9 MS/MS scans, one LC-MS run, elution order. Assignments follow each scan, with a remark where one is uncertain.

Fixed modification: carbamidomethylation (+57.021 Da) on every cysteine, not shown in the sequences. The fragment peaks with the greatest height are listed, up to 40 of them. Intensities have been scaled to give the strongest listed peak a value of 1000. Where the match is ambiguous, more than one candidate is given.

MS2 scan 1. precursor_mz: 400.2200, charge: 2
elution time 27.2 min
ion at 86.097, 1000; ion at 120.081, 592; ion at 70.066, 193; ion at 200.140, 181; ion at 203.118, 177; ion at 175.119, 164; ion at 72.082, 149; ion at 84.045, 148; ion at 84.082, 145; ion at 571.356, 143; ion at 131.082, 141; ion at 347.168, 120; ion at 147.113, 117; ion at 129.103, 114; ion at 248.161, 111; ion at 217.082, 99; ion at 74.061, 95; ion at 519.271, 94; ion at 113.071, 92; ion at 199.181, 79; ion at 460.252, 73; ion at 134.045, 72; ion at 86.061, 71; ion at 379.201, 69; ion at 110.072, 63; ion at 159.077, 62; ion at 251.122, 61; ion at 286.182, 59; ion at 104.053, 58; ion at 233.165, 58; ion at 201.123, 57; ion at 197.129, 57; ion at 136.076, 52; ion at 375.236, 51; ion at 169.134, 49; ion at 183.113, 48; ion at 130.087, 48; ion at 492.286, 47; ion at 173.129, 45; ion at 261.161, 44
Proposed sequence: unassigned
Measured neutral mass: 798.425 Da

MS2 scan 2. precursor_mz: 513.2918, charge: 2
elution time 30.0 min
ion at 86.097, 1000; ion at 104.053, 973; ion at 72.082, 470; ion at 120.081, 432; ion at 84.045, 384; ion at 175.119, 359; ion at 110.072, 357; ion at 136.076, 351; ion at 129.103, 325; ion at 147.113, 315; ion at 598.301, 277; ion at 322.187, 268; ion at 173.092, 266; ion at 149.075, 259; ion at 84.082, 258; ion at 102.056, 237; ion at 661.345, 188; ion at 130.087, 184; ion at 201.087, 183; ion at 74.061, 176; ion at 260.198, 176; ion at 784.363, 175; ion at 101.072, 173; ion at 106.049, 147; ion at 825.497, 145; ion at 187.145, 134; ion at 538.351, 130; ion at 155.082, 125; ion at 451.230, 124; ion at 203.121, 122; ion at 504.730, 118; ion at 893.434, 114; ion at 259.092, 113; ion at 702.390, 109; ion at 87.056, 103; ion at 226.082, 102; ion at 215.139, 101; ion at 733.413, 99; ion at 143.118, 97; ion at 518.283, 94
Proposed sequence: none found
Measured neutral mass: 1024.569 Da

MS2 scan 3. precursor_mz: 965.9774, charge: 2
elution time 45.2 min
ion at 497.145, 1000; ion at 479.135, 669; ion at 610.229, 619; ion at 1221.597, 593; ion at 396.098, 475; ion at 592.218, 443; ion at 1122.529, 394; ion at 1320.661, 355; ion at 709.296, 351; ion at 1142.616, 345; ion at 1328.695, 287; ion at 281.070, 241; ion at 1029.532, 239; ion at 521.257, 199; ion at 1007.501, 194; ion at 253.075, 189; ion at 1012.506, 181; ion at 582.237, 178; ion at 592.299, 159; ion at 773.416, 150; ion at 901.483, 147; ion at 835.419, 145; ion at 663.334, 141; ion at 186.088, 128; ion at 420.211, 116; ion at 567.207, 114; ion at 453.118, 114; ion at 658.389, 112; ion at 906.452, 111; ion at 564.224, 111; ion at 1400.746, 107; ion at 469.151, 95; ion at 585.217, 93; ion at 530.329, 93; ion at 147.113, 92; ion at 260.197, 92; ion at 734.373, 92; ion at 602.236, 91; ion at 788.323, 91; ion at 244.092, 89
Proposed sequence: ANEDTAWIQQDQNGVLK isolated at M+1 (99%)
Mods: none
Measured neutral mass: 1929.940 Da (M+1 peak)
Marked peaks: [(147.113, "y1 +K"), (260.197, "y2 +L"), (530.329, "y5 +NGV"), (658.389, "y6 +Q"), (773.416, "y7 +D"), (1029.532, "y9 +QQ"), (1142.616, "y10 +I"), (1328.695, "y11 +W"), (186.088, "b2 +AN"), (602.236, "b6"), (788.323, "b7 +W"), (1012.506, "y9-NH3"), (585.217, "b6-NH3")]

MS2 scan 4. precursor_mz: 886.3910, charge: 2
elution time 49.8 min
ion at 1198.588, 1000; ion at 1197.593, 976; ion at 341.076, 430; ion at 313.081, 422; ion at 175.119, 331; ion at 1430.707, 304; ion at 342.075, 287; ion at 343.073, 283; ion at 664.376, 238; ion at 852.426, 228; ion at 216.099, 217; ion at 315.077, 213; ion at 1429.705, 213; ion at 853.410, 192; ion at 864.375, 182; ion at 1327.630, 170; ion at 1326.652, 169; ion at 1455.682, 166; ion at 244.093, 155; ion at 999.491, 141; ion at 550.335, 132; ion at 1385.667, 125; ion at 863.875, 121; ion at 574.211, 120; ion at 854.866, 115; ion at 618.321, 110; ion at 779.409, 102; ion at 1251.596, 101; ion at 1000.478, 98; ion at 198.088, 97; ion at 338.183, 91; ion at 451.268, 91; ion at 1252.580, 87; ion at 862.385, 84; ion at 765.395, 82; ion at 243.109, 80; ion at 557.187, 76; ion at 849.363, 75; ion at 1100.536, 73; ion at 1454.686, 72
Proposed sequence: SDN[Deamidated]QEPTFSFTNVER (40%) / SDNQEPTFSFTNVER isolated at M+1 (25%) / SDNQ[Deamidated]EPTFSFTNVER (25%)
Measured neutral mass: 1770.767 Da
Marked peaks for the leading candidate: [(175.119, "y1 +R"), (618.321, "y5"), (765.395, "y6 +F"), (852.426, "y7 +S"), (999.491, "y8 +F"), (1100.536, "y9 +T"), (1197.593, "y10 +P"), (1326.652, "y11 +E"), (1454.686, "y12 +Q"), (557.187, "b5-H2O"), (1198.588, "y10 13C")]

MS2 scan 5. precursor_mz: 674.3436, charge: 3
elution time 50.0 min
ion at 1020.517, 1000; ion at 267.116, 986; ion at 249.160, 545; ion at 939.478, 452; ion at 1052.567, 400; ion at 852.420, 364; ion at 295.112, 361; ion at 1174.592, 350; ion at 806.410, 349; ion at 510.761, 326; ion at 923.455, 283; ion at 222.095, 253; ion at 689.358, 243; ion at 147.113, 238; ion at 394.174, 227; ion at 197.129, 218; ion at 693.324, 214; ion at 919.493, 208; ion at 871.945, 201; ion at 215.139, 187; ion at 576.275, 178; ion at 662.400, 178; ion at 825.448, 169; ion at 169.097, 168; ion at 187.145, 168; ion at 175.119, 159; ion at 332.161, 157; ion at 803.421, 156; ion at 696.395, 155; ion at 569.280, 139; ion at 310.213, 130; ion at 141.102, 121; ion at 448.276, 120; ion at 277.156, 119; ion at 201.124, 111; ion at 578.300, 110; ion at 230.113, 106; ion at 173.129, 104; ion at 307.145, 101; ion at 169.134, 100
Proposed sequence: not identified
Measured neutral mass: 2020.009 Da

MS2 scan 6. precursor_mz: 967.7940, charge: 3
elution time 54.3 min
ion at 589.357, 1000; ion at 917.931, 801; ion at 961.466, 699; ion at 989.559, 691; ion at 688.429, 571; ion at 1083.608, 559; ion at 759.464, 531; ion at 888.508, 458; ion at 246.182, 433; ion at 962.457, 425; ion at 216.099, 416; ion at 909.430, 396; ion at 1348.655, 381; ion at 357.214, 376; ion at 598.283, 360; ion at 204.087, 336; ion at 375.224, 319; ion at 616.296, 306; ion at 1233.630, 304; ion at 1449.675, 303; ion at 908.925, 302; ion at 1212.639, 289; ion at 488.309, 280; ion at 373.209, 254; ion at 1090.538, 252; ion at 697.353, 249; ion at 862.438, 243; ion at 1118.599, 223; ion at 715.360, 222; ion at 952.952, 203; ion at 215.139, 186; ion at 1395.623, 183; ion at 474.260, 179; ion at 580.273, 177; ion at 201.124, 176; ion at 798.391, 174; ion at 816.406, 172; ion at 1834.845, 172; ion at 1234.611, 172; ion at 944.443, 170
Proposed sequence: GDIGSSVVTYSPSSNTDDETEAVTLEVK isolated at M+1 (99%)
Mods: none
Measured neutral mass: 2900.360 Da (M+1 peak)
Marked peaks: [(246.182, "y2 +VK"), (375.224, "y3 +E"), (488.309, "y4 +L"), (589.357, "y5 +T"), (688.429, "y6 +V"), (759.464, "y7 +A"), (888.508, "y8 +E"), (989.559, "y9 +T"), (1118.599, "y10 +E"), (1233.630, "y11 +D"), (1348.655, "y12 +D"), (1449.675, "y13 +T"), (1834.845, "y17"), (917.931, "y17++"), (961.466, "y18++ +S"), (616.296, "b7"), (715.360, "b8 +V"), (816.406, "b9 +T"), (357.214, "y3-H2O"), (908.925, "y17-H2O++"), (909.430, "y17-NH3++"), (952.952, "y18-NH3++"), (598.283, "b7-H2O"), (697.353, "b8-H2O"), (798.391, "b9-H2O"), (201.124, "VT internal"), (215.139, "TL internal"), (216.099, "NT internal"), (373.209, "SSVV internal")]

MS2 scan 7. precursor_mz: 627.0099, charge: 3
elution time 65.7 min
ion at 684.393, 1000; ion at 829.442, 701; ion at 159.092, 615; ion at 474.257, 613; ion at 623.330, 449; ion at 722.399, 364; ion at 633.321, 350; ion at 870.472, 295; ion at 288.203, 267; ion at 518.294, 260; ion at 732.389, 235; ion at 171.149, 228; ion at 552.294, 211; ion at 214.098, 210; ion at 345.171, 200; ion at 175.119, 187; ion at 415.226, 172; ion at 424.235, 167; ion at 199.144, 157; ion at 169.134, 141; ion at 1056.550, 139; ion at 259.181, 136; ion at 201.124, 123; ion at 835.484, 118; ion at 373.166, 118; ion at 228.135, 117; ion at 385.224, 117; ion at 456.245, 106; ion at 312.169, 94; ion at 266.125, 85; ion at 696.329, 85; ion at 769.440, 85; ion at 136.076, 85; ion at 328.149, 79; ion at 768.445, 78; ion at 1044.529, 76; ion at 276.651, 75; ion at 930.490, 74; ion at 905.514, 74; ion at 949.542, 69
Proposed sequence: [Delta:H(2)C(2)]-FLHQAVLNTPVDTEIR (85%)
Mods: an acetaldehyde adduct on the N-terminus
Measured neutral mass: 1878.008 Da
Marked peaks: [(175.119, "y1 +R"), (288.203, "y2 +I"), (518.294, "y4 +TE"), (633.321, "y5 +D"), (732.389, "y6 +V"), (829.442, "y7 +P"), (415.226, "y7++"), (930.490, "y8 +T"), (1044.529, "y9 +N"), (424.235, "b3 +[Delta:H(2)C(2)]-FLH"), (552.294, "b4 +Q"), (276.651, "b4++"), (623.330, "b5 +A"), (312.169, "b5++"), (722.399, "b6 +V"), (835.484, "b7 +L"), (259.181, "a2"), (228.135, "LN internal"), (266.125, "HQ internal")]

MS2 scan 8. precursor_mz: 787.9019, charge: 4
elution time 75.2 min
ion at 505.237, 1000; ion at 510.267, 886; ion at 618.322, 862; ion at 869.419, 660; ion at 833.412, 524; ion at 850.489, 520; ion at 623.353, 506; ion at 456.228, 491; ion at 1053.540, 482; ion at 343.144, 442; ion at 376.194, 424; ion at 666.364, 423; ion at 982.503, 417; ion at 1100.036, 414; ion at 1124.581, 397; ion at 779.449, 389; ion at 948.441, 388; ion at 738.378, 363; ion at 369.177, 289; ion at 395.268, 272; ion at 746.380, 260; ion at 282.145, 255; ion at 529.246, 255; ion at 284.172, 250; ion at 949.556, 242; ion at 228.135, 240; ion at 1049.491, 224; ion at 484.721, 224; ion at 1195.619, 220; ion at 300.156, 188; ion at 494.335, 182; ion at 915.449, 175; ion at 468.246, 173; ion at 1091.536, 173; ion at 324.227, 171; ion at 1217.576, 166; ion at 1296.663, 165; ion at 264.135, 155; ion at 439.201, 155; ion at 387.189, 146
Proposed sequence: NPMLPLIAVPTTAGTGSETTAAAIMDLPEHK isolated at M+1 (90%)
Mods: none
Measured neutral mass: 3147.578 Da (M+1 peak)
Marked peaks: [(284.172, "y2 +HK"), (510.267, "y4 +PE"), (623.353, "y5 +L"), (738.378, "y6 +D"), (869.419, "y7 +M"), (982.503, "y8 +I"), (1053.540, "y9 +A"), (1124.581, "y10 +A"), (1195.619, "y11 +A"), (1296.663, "y12 +T"), (1100.036, "y22++"), (343.144, "b3 +NPM"), (456.228, "b4 +L"), (666.364, "b6 +PL"), (779.449, "b7 +I"), (850.489, "b8 +A"), (949.556, "b9 +V"), (439.201, "b4-NH3"), (282.145, "PTT-H2O internal"), (300.156, "PTT internal"), (324.227, "LPL internal"), (395.268, "PLIA internal"), (494.335, "PLIAV internal")]

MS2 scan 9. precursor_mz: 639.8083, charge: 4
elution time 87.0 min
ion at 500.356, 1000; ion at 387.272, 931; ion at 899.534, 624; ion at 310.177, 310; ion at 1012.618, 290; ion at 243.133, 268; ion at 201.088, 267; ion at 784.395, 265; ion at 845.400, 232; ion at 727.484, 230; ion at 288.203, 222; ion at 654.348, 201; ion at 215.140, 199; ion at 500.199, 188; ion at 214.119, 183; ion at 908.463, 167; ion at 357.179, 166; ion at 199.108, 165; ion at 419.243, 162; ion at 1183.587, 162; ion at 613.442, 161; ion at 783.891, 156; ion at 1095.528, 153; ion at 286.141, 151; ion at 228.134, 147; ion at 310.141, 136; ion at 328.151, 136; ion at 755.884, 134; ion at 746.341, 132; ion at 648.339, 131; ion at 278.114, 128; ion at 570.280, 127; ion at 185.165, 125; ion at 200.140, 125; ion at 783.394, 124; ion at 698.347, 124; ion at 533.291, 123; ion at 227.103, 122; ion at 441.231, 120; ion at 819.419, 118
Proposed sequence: AEFPESADAAGDVLSHLVSSFDYK isolated at M+1 (90%)
Mods: none
Measured neutral mass: 2555.204 Da (M+1 peak)
Marked peaks: [(310.177, "y2 +YK"), (746.341, "y6"), (845.400, "y7 +V"), (1095.528, "y9 +HL"), (648.339, "y11++ +LS"), (783.891, "y14++ +GDV"), (819.419, "y15++ +A"), (570.280, "y16+++ +A"), (201.088, "b2 +AE"), (784.395, "y14++ 13C")]

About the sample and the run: Protein digestion was performed with trypsin. Precursors were fragmented using HCD.